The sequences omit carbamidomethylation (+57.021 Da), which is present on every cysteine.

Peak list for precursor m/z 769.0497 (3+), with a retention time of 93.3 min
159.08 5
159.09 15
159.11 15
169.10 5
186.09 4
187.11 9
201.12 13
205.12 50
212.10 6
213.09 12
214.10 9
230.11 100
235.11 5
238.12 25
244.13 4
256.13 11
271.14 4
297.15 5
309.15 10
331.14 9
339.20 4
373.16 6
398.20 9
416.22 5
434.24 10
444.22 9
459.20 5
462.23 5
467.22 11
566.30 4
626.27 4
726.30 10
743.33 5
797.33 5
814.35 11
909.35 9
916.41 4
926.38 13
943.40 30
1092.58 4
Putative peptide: WWNANAAEPASAASVLGGSFLSV - possible
Peaks accounted for:
ion	m/z
Imm-W	159.09
y2-H2O	187.11
y2	205.12
internal ASA-H2O	212.10
internal ASA	230.11
internal PAS-H2O	238.12
internal PAS	256.13
b2	373.16
internal PASAA	398.20
b6-NH3	726.30
b6	743.33
b7-NH3	797.33
b7	814.35
b8-NH3	926.38
b8	943.40

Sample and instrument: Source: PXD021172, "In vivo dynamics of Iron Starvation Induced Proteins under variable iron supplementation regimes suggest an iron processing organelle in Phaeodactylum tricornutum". Sample species: Phaeodactylum tricornutum. The sample: material: cells. Enzyme used for proteolysis: trypsin. MS/MS acquired on Q Exactive Plus.